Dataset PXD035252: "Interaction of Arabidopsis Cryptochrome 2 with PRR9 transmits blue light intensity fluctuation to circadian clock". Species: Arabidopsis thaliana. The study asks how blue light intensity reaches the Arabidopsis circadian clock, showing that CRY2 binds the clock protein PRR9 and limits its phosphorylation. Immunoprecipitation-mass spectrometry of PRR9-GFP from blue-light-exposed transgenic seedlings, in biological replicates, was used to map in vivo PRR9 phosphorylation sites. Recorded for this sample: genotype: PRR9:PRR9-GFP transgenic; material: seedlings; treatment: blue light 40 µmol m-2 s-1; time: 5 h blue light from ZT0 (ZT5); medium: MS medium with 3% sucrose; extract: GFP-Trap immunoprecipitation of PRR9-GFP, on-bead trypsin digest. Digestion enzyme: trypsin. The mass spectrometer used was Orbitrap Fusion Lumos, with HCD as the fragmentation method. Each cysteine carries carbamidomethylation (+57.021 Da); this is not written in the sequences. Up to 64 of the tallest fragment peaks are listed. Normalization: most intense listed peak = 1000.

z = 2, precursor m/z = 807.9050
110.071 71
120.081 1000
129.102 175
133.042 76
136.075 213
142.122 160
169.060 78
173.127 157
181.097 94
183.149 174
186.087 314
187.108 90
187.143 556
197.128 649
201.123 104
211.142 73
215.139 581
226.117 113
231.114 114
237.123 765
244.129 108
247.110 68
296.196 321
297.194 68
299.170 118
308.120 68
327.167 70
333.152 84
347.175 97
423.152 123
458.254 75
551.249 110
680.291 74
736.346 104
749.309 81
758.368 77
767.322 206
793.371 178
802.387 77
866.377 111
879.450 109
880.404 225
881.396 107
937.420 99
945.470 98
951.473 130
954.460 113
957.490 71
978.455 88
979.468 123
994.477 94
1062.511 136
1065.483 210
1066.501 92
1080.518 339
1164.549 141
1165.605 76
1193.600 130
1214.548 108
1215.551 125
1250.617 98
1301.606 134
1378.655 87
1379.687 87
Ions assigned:
- 237.123: y2 +FA
- 879.450: y8
- 994.477: y9 +D
- 1214.548: y11 +GY
- 1301.606: y12 +S
- 215.139: b2 +IT
- 458.254: b5 +VSG
- 736.346: b7 +YD
- 951.473: b9 +KS
- 1080.518: b10 +E
- 1193.600: b11 +I
- 1250.617: b12 +G
- 1378.655: b13 +Q
- 197.128: b2-H2O
- 296.196: b3-H2O
- 1062.511: b10-H2O
- 187.143: a2
- 1165.605: a11
- 173.127: int TV-CO
- 186.087: int GQ
- 187.108: int VS
- 201.123: int TV
- 244.129: int DK
- 299.170: int IGQ
- 308.120: int SGY
- 333.152: int GQF
- 423.152: int SGYD
- 120.081: Imm-F
- 136.075: Imm-Y
- 1215.551: y11 M+1
Candidates:
1. ITVSGYDKSEIGQFA (prob. 99%)
Monoisotopic mass: 1613.7937 Da; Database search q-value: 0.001; Measured neutral mass: 1613.795 Da